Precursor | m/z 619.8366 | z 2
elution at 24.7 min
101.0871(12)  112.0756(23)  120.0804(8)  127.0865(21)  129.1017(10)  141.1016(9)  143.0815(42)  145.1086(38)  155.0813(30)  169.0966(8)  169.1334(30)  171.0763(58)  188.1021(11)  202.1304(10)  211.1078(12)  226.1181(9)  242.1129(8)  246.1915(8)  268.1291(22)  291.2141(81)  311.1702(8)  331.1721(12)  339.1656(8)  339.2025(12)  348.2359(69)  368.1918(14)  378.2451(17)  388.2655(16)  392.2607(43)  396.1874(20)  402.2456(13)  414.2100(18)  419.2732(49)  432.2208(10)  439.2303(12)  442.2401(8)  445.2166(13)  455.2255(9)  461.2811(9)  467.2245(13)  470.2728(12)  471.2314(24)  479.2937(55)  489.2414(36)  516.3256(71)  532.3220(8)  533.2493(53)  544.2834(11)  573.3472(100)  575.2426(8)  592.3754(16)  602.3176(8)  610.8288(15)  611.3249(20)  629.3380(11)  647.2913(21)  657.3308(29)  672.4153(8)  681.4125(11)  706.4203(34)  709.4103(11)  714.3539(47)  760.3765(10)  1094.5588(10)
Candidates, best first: {"[iTRAQ4plex]-LC[Carbamidomethyl]DNLSTK[iTRAQ4plex]": 0.99}
Modifications: an iTRAQ 4-plex tag on the N-terminus, carbamidomethylation on C2 and an iTRAQ 4-plex tag on K8 | Matched intensity: 27% | Bond coverage: 5 of 7 | Precursor neutral mass: 1237.659 Da | Residues the ladder does not order: L1-D3
Identified fragments:
291.2141	y1
479.2937	y3
533.2493	b3
392.2607	y2
145.1086	cleaved tag
706.4203	y5
647.2913	b4
611.3249	precursor-NH3++
592.3754	y4
610.8288	precursor-H2O++
760.3765	b5
461.2811	y3-H2O

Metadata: This one is from Homo sapiens. Enzyme used for proteolysis: trypsin. Acquired on LTQ Orbitrap with HCD.